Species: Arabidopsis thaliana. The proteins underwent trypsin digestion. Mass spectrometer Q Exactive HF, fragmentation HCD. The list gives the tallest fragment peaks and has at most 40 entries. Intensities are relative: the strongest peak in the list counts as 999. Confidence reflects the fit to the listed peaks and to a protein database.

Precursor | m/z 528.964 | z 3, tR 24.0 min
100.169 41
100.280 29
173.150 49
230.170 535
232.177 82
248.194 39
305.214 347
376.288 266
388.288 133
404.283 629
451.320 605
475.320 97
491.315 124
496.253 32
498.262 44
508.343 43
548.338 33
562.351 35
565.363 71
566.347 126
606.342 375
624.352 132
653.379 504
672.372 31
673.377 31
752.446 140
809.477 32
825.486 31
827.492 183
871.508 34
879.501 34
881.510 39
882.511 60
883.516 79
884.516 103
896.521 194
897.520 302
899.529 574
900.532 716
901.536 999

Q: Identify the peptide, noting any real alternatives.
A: [+304.2071]-VASNGDTANK[+304.2071]
Confidence: confident, 99%
Could also be: nothing close

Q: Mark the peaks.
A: [(451.320, "y(1)"), (565.363, "y(2)"), (404.283, "b(1)"), (475.320, "b(2)"), (562.351, "b(3)"), (548.338, "y(2)-NH3"), (376.288, "a(1)"), (305.214, "intact tag")]

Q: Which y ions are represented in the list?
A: y1 and y2.